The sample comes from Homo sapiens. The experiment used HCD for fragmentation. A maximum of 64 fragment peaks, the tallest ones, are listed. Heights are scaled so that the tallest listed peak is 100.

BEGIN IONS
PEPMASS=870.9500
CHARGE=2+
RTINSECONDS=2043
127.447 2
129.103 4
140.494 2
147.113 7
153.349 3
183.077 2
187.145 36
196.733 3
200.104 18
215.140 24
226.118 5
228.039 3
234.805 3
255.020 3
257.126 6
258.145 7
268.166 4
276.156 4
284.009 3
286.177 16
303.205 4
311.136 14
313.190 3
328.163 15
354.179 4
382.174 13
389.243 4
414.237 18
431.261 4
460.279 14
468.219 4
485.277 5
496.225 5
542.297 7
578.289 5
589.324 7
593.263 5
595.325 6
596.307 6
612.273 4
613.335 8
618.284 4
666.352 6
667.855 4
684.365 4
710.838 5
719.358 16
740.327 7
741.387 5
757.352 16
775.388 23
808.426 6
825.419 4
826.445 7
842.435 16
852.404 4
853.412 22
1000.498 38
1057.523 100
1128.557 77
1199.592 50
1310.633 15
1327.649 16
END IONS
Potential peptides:
* TLAQQAAGPQGEEALEK	very strong
Molecular formula: C73H121N21O28
Theoretical neutral mass: 1739.8690 Da
Mass error: +9.4 ppm
Share of listed intensity explained: 76%
Bond coverage: 13 of 16
Protein match: MAP7 domain-containing protein 2 (MAP7D2, Q96T17)
Protein positions: 346-362
Protein's organism: Homo sapiens
Neutral mass: 1739.885 Da
Order not fixed by the main ion series: T1-L2, P9-Q10, G11-E12
Matched peaks: y1-H2O (129.10), y1 (147.11), a2 (187.15), int(AQ) (200.10), b2 (215.14), int(PQ) (226.12), int(QQ) (257.13), y2-H2O (258.15), b3-H2O (268.17), y2 (276.16), b3 (286.18), int(LAQ) (313.19), int(AQQ) (328.16), int(AGPQ) (354.18), y3 (389.24), b4 (414.24), y4 (460.28), b5 (542.30), y5 (589.32), b6-H2O (595.33), b6-NH3 (596.31), b6 (613.34), b7-H2O (666.35), b7 (684.37), y14-H2O(2+) (719.36), b8 (741.39), y7 (775.39), y9 (1000.50), y10 (1057.52), y11 (1128.56), y12 (1199.59), y13-NH3 (1310.63), y13 (1327.65)